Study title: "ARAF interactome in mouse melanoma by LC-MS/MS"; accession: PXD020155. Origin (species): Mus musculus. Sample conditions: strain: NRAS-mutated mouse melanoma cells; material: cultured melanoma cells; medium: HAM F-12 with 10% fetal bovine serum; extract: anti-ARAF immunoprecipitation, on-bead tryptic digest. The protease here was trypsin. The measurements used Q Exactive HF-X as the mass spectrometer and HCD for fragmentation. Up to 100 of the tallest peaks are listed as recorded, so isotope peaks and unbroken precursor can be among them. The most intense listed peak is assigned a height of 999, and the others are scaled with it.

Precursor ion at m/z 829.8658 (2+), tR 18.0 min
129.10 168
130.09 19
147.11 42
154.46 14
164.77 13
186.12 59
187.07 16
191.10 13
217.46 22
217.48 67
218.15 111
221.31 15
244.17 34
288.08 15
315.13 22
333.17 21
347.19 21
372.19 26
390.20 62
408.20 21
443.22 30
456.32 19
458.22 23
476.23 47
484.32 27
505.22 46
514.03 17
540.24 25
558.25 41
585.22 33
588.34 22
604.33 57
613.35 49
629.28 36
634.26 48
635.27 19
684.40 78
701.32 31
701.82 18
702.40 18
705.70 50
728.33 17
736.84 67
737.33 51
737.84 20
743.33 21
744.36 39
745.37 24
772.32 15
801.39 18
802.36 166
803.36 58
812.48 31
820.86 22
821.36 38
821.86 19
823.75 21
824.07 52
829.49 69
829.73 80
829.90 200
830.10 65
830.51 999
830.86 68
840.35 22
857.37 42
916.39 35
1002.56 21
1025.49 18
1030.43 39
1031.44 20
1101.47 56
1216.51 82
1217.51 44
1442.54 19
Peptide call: ADAGKDANNPAEN[Deamidated]GDAK, confident, 99%
Elemental formula: C65H103N21O30 | Theoretical neutral mass: 1657.7180 Da | Matched intensity: 40% | Backbone bonds with an ion: 14 of 16 | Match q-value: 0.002 | Protein: Non-histone chromosomal protein HMG-17 (Hmgn2, P09602) | Location: 60-76 | Stretches of unproven order: A1-D2, P10-A11
Ion assignments: 129.10 y1-H2O+, 130.09 y1-NH3+, 147.11 y1+, 186.12 internal GK, 187.07 b2+, 218.15 y2+, 288.08 internal N[Deamidated]GD, 315.13 b4+, 333.17 y3+, 372.19 y4-H2O+, 390.20 y4+, 443.22 b5+, 505.22 y5+, 540.24 b6-H2O+, 558.25 b6+, 585.22 internal PAEN[Deamidated]GD, 629.28 b7+, 634.26 y6+, 635.27 b13++, 701.32 y14++, 701.82 y14++ M+1, 728.33 y15-NH3++, 736.84 y15++, 743.33 b8+, 802.36 y8+, 803.36 y8+ M+1, 820.86 p-H2O++, 821.36 p-NH3++, 821.86 p-NH3++ M+1, 840.35 b9-NH3+, 857.37 b9+, 916.39 y9+, 1030.43 y10+, 1031.44 y10+ M+1, 1101.47 y11+, 1216.51 y12+, 1217.51 y12+ M+1